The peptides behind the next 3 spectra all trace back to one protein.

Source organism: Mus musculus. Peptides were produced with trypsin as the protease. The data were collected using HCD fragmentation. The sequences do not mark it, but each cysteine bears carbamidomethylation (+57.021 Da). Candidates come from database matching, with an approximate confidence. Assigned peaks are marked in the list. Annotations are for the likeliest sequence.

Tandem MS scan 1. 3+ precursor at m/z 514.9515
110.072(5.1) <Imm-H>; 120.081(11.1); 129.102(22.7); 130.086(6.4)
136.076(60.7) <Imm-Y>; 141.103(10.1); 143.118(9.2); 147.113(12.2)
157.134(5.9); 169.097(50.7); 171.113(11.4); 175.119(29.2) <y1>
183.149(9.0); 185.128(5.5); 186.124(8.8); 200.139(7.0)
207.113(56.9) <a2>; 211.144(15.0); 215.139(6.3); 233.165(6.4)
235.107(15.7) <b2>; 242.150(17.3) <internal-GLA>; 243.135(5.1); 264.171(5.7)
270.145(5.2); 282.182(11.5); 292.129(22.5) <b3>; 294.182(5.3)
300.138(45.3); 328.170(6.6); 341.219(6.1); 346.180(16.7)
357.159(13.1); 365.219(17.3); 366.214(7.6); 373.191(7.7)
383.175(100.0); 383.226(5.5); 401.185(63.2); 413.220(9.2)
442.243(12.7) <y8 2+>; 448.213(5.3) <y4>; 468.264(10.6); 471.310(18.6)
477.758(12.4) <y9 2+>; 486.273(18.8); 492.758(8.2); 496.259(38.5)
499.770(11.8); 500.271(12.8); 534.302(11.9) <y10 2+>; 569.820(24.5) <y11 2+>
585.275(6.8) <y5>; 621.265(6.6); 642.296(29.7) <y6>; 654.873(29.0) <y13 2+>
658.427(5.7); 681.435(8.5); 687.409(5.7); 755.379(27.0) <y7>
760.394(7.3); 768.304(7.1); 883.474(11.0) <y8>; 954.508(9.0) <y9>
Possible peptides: {"AYGLALAKLGHASDR": "secure"}

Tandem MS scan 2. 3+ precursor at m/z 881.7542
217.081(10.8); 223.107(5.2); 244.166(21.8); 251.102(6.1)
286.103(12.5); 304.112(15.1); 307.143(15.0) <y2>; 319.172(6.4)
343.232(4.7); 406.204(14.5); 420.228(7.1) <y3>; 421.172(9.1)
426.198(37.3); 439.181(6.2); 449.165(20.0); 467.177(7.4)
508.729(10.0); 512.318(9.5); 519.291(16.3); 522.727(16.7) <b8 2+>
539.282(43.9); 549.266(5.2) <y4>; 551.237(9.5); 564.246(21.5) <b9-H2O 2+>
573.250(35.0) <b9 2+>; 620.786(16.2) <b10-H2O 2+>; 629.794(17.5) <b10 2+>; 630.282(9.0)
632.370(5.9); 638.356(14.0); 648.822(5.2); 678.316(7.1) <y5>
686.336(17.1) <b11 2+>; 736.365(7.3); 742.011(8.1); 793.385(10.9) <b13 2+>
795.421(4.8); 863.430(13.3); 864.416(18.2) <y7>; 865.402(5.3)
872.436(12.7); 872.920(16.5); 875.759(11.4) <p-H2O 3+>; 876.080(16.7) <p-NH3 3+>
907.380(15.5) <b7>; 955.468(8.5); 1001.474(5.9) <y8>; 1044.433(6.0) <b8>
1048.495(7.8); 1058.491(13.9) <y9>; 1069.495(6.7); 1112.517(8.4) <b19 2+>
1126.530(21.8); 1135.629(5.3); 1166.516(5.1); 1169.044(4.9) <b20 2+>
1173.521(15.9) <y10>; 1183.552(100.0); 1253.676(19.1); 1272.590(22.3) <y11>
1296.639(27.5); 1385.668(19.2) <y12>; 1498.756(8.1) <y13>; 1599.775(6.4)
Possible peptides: {"RCEAFGWHTIIVDGHSVEELCK": "secure"}
Looks chimeric with: SESYIGGNCYILSGSR [z=2] - b2 217.081, b3 304.112, y3 319.172, y4 406.204, b4 467.177, y5 519.291, y6 632.370, y8 955.468, y10 1126.530, y11 1183.552, y12 1296.639

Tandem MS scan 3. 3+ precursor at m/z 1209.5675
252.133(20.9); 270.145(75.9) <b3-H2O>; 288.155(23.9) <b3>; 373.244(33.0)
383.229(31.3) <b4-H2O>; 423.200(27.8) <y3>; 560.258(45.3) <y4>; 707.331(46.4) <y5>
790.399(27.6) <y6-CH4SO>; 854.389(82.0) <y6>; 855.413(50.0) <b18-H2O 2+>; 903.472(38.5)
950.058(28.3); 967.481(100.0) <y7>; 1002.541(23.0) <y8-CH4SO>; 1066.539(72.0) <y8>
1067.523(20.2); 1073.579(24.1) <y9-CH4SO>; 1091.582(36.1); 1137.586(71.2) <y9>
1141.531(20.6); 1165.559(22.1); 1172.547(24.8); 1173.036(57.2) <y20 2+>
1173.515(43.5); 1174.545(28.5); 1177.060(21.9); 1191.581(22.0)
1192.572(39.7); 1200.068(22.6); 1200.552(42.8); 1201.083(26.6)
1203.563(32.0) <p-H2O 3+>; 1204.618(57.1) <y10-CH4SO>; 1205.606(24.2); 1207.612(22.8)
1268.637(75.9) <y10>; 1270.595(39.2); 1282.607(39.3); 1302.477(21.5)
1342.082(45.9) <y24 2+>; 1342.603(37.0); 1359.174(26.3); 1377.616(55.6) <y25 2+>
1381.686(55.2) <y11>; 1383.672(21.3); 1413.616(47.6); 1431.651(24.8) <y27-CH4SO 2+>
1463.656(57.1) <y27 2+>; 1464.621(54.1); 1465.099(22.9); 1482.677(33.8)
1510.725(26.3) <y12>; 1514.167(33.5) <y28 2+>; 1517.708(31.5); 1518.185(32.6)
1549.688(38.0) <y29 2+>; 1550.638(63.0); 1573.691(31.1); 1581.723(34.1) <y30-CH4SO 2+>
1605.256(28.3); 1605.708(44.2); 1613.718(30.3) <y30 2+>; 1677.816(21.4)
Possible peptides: {"ISSIQATTAAGSGHPTSCCSAAEIMAVLFFHTM[+15.9949]R": "secure"}

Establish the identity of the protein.
Transketolase (Tkt, P40142).

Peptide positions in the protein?
ISSIQATTAAGSGHPTSCCSAAEIMAVLFFHTMR (24-57), RCEAFGWHTIIVDGHSVEELCK (205-226), AYGLALAKLGHASDR (320-334).

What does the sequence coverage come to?
71 of 623 residues covered (11%).